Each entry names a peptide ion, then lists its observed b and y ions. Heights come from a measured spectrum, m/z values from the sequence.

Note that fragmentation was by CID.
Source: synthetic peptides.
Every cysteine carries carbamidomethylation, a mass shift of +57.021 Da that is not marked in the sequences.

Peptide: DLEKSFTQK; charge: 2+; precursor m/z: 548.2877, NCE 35
229.118	24	b2
275.171	4	y2
358.161	16	b3
369.711	8	y6(2+)
376.219	13	y3
411.206	1	b7(2+)
434.232	30	y7(2+)
475.235	4	b8(2+)
486.256	4	b4
490.774	100	y8(2+)
523.287	14	y4
573.288	8	b5
610.320	75	y5
720.356	9	b6
738.414	58	y6
821.404	7	b7
867.457	51	y7
949.463	20	b8

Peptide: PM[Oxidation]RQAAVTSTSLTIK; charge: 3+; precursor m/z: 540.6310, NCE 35
201.102	4	b3(2+)
245.095	4	b2
260.197	4	y2
265.131	8	b4(2+)
281.184	3	y5(2+)
300.650	19	b5(2+)
331.708	2	y6(2+)
336.168	72	b6(2+)
361.245	7	y3
375.224	5	y7(2+)
385.703	77	b7(2+)
401.197	10	b3
425.748	12	y8(2+)
436.226	37	b8(2+)
474.329	13	y4
475.282	10	y9(2+)
479.742	15	b9(2+)
510.800	10	y10(2+)
529.255	74	b4
530.266	12	b10(2+)
546.319	3	y11(2+)
561.361	25	y5
573.782	8	b11(2+)
600.292	12	b5
610.348	6	y12(2+)
630.324	10	b12(2+)
662.408	42	y6
671.329	49	b6
680.848	10	b13(2+)
688.399	25	y13(2+)
737.390	10	b14(2+)
749.440	72	y7
761.917	13	y14(2+)
770.398	32	b7
850.488	100	y8
871.445	4	b8
949.556	21	y9
1020.594	3	y10

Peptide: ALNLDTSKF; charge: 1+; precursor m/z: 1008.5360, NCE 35
294.181	8	y2
299.171	19	b3
381.213	20	y3
412.255	27	b4
482.261	89	y4
527.282	53	b5
597.288	61	y5
628.330	84	b6
710.372	40	y6
715.362	100	b7
824.415	67	y7
843.457	62	b8
937.499	7	y8

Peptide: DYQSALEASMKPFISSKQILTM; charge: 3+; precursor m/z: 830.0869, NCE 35
251.106	7	y2
364.190	2	y3
407.156	2	b3
477.274	1	y4
494.188	1	b4
565.225	4	b5
605.333	1	y5
612.782	4	b11(2+)
632.852	16	y11(2+)
661.308	3	b12(2+)
678.309	8	b6
696.900	8	y12(2+)
733.428	5	y6
734.842	4	b13(2+)
762.420	7	y13(2+)
791.385	7	b14(2+)
805.936	8	y14(2+)
807.352	9	b7
820.460	5	y7
841.454	2	y15(2+)
878.389	7	b8
905.976	6	y16(2+)
907.492	9	y8
942.464	4	b17(2+)
962.518	14	y17(2+)
965.421	6	b9
998.036	4	y18(2+)
1006.493	10	b18(2+)
1020.576	2	y9
1041.552	11	y19(2+)
1063.035	45	b19(2+)
1096.462	12	b10
1105.582	5	y20(2+)
1119.577	100	b20(2+)
1170.101	47	b21(2+)
1224.557	8	b11
1264.697	6	y11
1468.678	2	b13
1581.762	2	b14

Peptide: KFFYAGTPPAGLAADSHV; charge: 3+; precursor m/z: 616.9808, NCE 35
229.106	1	y4(2+)
255.145	2	y2
276.171	2	b2
300.143	3	y6(2+)
329.173	4	b5(2+)
342.177	8	y3
356.685	2	y7(2+)
357.684	3	b6(2+)
385.196	8	y8(2+)
408.208	5	b7(2+)
423.239	2	b3
456.734	3	b8(2+)
457.204	24	y4
469.241	5	y10(2+)
505.261	6	b9(2+)
517.767	100	y11(2+)
528.241	57	y5
540.779	14	b10(2+)
568.291	9	y12(2+)
569.290	12	b11(2+)
586.302	9	b4
596.801	13	y13(2+)
599.278	93	y6
625.832	25	b12(2+)
632.320	3	y14(2+)
657.340	6	b5
661.351	64	b13(2+)
696.869	26	b14(2+)
712.362	9	y7
713.852	4	y15(2+)
714.361	8	b6
754.383	8	b15(2+)
769.384	17	y8
787.386	3	y16(2+)
797.899	17	b16(2+)
815.409	62	b7
840.421	6	y9
860.920	4	y17(2+)
866.428	52	b17(2+)
937.474	13	y10
1034.526	4	y11
1080.551	4	b10
1137.573	4	b11

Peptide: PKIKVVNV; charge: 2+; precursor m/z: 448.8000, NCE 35
226.155	34	b2
232.129	19	y2
283.705	3	b5(2+)
331.198	9	y3
333.239	10	b6(2+)
336.226	4	y6(2+)
339.239	17	b3
390.261	81	b7(2+)
400.274	23	y7(2+)
430.266	30	y4
467.334	7	b4
558.361	20	y5
566.402	13	b5
665.471	37	b6
671.445	100	y6
779.514	13	b7
799.540	9	y7

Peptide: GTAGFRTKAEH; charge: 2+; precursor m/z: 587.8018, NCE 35
285.119	6	y2
356.156	14	y3
410.227	5	b8(2+)
444.738	1	y7(2+)
445.746	10	b9(2+)
473.249	8	y8(2+)
484.251	6	y4
508.767	26	y9(2+)
510.267	28	b10(2+)
559.291	3	y10(2+)
691.352	3	b7
741.400	6	y6
819.447	30	b8
888.469	3	y7
890.484	17	b9
945.490	5	y8
1016.527	3	y9
1019.527	100	b10

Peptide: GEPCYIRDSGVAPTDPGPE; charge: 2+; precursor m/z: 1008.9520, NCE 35
302.135	2	y3
399.187	61	y4
514.214	9	y5
607.218	1	b5
712.315	82	y7
720.302	3	b6
783.352	71	y8
858.388	1	b16(2+)
876.403	4	b7
882.420	3	y9
886.899	5	b17(2+)
915.920	38	y17(2+)
935.425	3	b18(2+)
939.442	5	y10
991.430	5	b8
1026.474	2	y11
1078.462	6	b9
1135.484	4	b10
1141.501	2	y12
1234.552	75	b11
1297.602	6	y13
1305.589	100	b12
1410.686	2	y14
1503.690	6	b14
1618.717	57	b15
1772.791	2	b17

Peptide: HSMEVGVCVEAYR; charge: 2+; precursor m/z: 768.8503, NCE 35
225.098	7	b2
321.139	1	b6(2+)
338.182	6	y2
356.139	3	b3
409.219	11	y3
485.181	17	b4
526.763	1	y9(2+)
538.262	11	y4
584.250	30	b5
637.330	7	y5
641.271	7	b6
656.805	1	y11(2+)
681.794	2	b12(2+)
700.321	1	y12(2+)
740.340	26	b7
797.361	37	y6
896.429	15	y7
900.370	5	b8
953.451	100	y8
999.439	5	b9
1052.519	47	y9
1128.481	8	b10
1181.562	33	y10
1199.518	4	b11
1312.602	61	y11
1362.582	4	b12
1399.634	26	y12

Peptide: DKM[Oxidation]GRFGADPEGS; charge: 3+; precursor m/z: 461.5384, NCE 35
163.071	5	y2
389.167	2	y4
440.211	4	b8(2+)
497.724	42	b9(2+)
546.251	2	b10(2+)
610.772	100	b11(2+)
639.283	48	b12(2+)

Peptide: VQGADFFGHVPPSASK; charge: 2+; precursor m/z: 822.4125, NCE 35
440.238	2	y9(2+)
471.220	4	b5
489.267	6	y5
513.772	2	y10(2+)
586.320	100	y6
587.306	27	y11(2+)
618.288	2	b6
680.338	2	y13(2+)
685.388	10	y7
708.849	21	y14(2+)
749.360	1	b15(2+)
765.357	8	b7
772.878	1	y15(2+)
879.468	12	y9
959.437	13	b9
1026.537	10	y10
1058.505	91	b10
1155.558	4	b11
1173.605	11	y11
1288.632	5	y12
1339.643	1	b13
1410.680	3	b14
1416.691	8	y14
1497.712	2	b15

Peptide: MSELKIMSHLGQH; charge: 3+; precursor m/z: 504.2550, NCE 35
156.077	9	y1
171.082	3	y3(2+)
219.080	6	b2
296.154	4	y5(2+)
339.670	4	y6(2+)
341.157	12	y3
348.122	4	b3
405.190	4	y7(2+)
417.217	3	b7(2+)
454.241	24	y4
461.206	28	b4
461.732	12	y8(2+)
525.779	15	y9(2+)
529.262	7	b9(2+)
582.321	26	y10(2+)
585.804	10	b10(2+)
589.301	1	b5
591.300	6	y5
614.315	3	b11(2+)
646.843	21	y11(2+)
678.332	16	y6
690.359	100	y12(2+)
702.385	4	b6
809.372	6	y7
833.426	3	b7
920.458	3	b8
922.456	4	y8

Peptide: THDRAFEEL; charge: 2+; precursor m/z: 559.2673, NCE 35
239.114	9	b2
261.145	2	y2
354.141	3	b3
364.677	3	b6(2+)
429.199	18	b7(2+)
493.720	100	b8(2+)
508.743	12	y8(2+)
510.242	3	b4
537.255	4	y4
581.279	4	b5
728.347	10	b6
764.394	4	y6
857.390	16	b7
879.421	18	y7
986.433	5	b8